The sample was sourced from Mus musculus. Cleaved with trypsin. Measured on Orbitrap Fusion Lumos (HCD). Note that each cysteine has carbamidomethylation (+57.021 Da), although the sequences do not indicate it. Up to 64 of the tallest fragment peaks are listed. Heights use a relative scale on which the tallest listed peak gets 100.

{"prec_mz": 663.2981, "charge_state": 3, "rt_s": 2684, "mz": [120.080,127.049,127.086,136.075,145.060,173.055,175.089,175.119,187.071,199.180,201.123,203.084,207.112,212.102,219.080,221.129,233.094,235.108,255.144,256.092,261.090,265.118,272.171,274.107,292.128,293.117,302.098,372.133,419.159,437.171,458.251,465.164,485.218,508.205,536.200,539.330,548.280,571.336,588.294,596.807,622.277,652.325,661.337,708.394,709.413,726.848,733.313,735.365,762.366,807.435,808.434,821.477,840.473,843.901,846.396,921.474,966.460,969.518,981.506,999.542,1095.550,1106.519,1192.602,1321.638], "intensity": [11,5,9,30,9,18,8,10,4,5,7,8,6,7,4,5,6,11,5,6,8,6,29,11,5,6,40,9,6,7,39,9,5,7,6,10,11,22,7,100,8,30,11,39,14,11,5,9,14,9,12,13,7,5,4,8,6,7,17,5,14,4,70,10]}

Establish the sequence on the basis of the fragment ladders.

The precursor at m/z 663.2981, charge 3+, has a neutral mass of 1986.872 Da.

With water plus a proton (19.018) as the starting point, the y ladder from the C-terminus reads:
y1 175.119: +156.101 = R
y2 272.171: +97.052 = P
y3 458.251: +186.080 = W
y4 571.336: +113.085 = L/I
y5 708.394: +137.058 = H
y6 821.477: +113.083 = L/I
y7 981.506: +160.029 = C(+57.02)
y8 1095.550: +114.044 = N
y9 1192.602: +97.052 = P
y10 1321.638: +129.036 = E
End of the y ladder to MH+: 666.24 = residues not identified by this step

b ions in order from the N-terminus, measured from a proton (1.007):
b2 173.055: +172.048 = a gap that fits D + G (order open)
b3 302.098: +129.043 = E
b4 465.164: +163.066 = Y
b5 536.200: +71.036 = A

Joining the ladders at b 536.200 and y 1321.638: 131.05 = M

Partial sequence: {172.048}EYAMEPNCLHLWPR. L is written for L/I.

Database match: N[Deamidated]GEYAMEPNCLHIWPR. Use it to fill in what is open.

172.048 Da is N[Deamidated]G, whose residues add up to 172.048.
The peptide's calculated mass is 1986.872 Da.

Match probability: 0.98
Interpreted peaks: {"175.119": "y1", "272.171": "y2", "458.251": "y3", "571.336": "y4", "708.394": "y5", "821.477": "y6", "981.506": "y7", "1095.550": "y8", "548.280": "y8²⁺", "1192.602": "y9", "596.807": "y9²⁺", "1321.638": "y10", "726.848": "y11²⁺", "762.366": "y12²⁺", "843.901": "y13²⁺", "173.055": "b2", "302.098": "b3", "465.164": "b4", "536.200": "b5", "255.144": "y2-NH3", "588.294": "y9-NH3²⁺", "652.325": "y10-H2O²⁺", "145.060": "a2", "274.107": "a3", "508.205": "a5", "175.089": "int. AM-CO", "187.071": "int. GE", "203.084": "int. AM", "207.112": "int. YA-CO", "212.102": "int. PN", "233.094": "int. ME-CO", "235.108": "int. YA", "261.090": "int. ME", "372.133": "int. PNC", "485.218": "int. PNCL", "622.277": "int. PNCLH", "735.365": "int. PNCLHI", "136.075": "imm Y"}